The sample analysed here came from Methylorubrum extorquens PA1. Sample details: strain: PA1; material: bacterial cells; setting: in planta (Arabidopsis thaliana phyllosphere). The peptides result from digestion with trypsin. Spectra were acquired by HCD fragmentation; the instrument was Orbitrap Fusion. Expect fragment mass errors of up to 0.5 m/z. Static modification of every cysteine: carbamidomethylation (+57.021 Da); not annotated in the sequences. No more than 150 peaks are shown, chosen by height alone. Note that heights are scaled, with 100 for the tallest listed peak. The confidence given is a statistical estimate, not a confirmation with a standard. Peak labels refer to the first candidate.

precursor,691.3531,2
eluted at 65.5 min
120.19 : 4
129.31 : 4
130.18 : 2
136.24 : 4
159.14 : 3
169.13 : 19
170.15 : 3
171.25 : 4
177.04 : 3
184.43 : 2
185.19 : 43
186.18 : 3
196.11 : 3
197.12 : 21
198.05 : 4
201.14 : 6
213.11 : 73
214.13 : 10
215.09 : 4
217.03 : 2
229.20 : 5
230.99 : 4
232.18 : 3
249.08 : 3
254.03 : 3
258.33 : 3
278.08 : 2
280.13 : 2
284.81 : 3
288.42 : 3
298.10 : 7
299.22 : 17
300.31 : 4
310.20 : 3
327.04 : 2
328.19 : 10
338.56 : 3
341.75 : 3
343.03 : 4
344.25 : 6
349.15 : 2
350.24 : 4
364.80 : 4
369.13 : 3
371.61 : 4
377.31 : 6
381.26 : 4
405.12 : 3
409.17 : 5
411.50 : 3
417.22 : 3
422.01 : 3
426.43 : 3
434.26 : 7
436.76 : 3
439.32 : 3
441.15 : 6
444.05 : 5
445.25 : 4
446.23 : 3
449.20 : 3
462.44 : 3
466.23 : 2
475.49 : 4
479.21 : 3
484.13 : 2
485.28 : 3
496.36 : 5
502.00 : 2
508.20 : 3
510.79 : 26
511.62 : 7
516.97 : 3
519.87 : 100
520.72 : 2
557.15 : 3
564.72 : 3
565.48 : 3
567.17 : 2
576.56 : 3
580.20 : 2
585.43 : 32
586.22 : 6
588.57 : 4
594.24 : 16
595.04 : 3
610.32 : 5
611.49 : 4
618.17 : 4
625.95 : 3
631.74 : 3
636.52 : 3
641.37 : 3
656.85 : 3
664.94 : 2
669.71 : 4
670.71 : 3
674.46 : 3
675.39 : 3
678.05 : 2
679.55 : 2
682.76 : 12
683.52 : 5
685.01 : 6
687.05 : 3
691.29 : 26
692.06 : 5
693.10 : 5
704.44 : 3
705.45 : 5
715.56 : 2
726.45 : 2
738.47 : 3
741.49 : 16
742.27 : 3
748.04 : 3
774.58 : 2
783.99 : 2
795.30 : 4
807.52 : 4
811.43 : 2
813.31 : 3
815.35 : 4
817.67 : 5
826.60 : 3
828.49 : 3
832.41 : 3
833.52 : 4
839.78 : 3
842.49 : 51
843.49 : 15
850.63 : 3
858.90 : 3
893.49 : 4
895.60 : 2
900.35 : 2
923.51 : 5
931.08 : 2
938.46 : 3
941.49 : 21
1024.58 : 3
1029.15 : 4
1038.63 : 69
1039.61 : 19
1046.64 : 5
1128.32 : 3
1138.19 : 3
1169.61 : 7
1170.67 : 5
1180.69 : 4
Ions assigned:
y4	434.26
y5	594.24
y6	741.49
y7	842.49
y8	941.49
y9	1038.63
y9^2	519.87
y10	1169.61
y10^2	585.43
b2	213.11
b3	344.25
b6	641.37
y9-H2O^2	510.79
a2	185.19
immonium F	120.19
y5+i	595.04
y7+i	843.49
y9+i	1039.61
y10+i	1170.67
Proposed peptides:
1. VLMPVTFCTTGR (prob. 99%)
Calculated mass: 1380.6894 Da
Precursor error: +1.6 ppm
Intensity explained: 49%
Bonds covered: 7 of 11
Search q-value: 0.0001